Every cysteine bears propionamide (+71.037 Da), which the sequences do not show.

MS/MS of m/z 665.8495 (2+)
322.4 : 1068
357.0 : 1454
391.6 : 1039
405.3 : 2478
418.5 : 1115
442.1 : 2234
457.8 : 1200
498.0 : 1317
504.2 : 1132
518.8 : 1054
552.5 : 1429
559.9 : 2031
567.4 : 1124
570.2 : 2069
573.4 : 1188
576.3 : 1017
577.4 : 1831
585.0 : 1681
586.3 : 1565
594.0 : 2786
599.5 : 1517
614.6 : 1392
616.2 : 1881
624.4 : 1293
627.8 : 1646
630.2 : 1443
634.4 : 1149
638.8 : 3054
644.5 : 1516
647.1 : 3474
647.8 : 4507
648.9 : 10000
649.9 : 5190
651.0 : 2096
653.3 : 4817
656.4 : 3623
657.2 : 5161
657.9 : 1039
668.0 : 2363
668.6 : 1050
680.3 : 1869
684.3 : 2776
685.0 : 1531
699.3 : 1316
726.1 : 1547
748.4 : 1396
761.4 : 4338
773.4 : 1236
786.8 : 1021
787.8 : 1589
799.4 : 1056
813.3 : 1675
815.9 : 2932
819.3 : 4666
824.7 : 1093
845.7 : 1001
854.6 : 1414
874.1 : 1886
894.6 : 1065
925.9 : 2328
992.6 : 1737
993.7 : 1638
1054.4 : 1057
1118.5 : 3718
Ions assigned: [(405.3, "y3 +TER"), (647.1, "y5 +EL"), (761.4, "y6 +N"), (1118.5, "y9 +EDI"), (559.9, "y9 2+"), (570.2, "b5"), (684.3, "b6 +N"), (813.3, "b7 +E"), (630.2, "y5-NH3"), (657.2, "prec-H2O 2+")]
Rank 1: IVEDINELTER (confident, 99%)
Backbone bonds with an ion: 5 of 10
Species: Eubacterium maltosivorans
Neutral mass: 1329.684 Da
Residues whose order the peaks leave open: I1-V2, E3-I5, T9-R11

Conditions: Origin (species): Eubacterium maltosivorans. The sample: material: cells; time: late exponential phase. Peptides were produced with trypsin as the protease. Mass spectrometer LTQ Orbitrap, fragmentation CID. Fragment tolerance: 0.5 m/z.